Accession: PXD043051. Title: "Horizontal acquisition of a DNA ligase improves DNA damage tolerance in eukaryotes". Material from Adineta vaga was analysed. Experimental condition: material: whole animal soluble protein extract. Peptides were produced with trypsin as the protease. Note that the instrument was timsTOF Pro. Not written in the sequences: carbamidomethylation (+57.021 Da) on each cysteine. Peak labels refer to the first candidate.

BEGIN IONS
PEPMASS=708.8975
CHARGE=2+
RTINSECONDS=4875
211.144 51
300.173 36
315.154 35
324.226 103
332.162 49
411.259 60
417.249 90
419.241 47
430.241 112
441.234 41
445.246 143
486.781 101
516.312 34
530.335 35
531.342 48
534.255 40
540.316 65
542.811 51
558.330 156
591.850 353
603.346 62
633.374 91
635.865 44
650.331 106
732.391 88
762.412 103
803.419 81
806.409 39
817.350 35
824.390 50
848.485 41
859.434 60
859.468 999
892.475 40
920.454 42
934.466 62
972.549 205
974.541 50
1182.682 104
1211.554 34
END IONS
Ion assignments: 419.241 is y3 +PFR | 633.374 is y5 +TL | 762.412 is y6 +E | 859.468 is y7 +P | 430.241 is y7++ | 972.549 is y8 +L | 486.781 is y8++ | 1182.682 is y10 +PI | 591.850 is y10++ | 332.162 is b3 +FSP | 445.246 is b4 +I | 558.330 is b5 +L | 540.316 is b5-H2O | 417.249 is a4 | 530.335 is a5 | 211.144 is internal PI | 324.226 is internal PIL | 411.259 is internal SPIL | 441.234 is internal LPET
Top candidate: FSPILPETLPFR (confidence 99%)
Modifications: none
Mass error: -0.6 ppm
Intensity explained: 73%
Backbone bonds with an ion: 7 of 11
Order taken from the database: F1-S2, T8-L9, P10-R12